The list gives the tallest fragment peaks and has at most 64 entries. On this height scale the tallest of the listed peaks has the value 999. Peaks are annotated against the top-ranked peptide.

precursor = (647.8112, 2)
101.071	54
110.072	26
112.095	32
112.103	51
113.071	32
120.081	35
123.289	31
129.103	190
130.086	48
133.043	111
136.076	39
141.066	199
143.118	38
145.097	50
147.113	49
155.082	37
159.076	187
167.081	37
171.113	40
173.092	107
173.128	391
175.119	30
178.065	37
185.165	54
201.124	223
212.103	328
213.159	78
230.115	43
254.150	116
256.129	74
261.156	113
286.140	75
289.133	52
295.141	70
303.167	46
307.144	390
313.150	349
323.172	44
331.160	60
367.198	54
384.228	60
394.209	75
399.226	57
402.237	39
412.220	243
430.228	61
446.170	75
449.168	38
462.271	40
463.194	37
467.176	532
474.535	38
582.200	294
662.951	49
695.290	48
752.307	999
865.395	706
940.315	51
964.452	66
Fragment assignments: 147.113: y(1); 307.144: y(2); 467.176: y(3); 582.200: y(4); 695.290: y(5); 752.307: y(6); 865.395: y(7); 964.452: y(8); 159.076: b(2); 230.115: b(3); 331.160: b(4); 430.228: b(5); 129.103: y(1)-H2O; 130.086: y(1)-NH3; 289.133: y(2)-H2O; 141.066: b(2)-H2O; 212.103: b(3)-H2O; 313.150: b(4)-H2O; 412.220: b(5)-H2O; 303.167: a(4); 402.237: a(5); 143.118: internal IG-CO; 145.097: internal TA-CO; 155.082: internal TA-H2O; 171.113: internal IG; 173.092: internal TA; 173.128: internal TV-CO; 185.165: internal VI-CO; 201.124: internal TV; 213.159: internal VI; 286.140: internal GLD; 399.226: internal IGLD; 446.170: internal GLDC[Carbamidomethyl]; 133.043: Imm-C(cam)
Rank 1: GTATVIGLDC[Carbamidomethyl]C[Carbamidomethyl]K - 0.99
Formula: C52H91N15O19S2; Share of listed intensity explained: 83%; Bonds covered: 10 of 11; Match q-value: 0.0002; Protein: Desulfoferrodoxin/neelaredoxin (TPE_0071, S6A7S0); Position in protein: 13-24; Stretches of unproven order: G1-T2

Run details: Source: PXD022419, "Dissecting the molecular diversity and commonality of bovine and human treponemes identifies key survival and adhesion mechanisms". Conditions of this sample: organism: Treponema pedis; material: cell pellet. Cleaved with trypsin. Acquisition instrument: Q Exactive.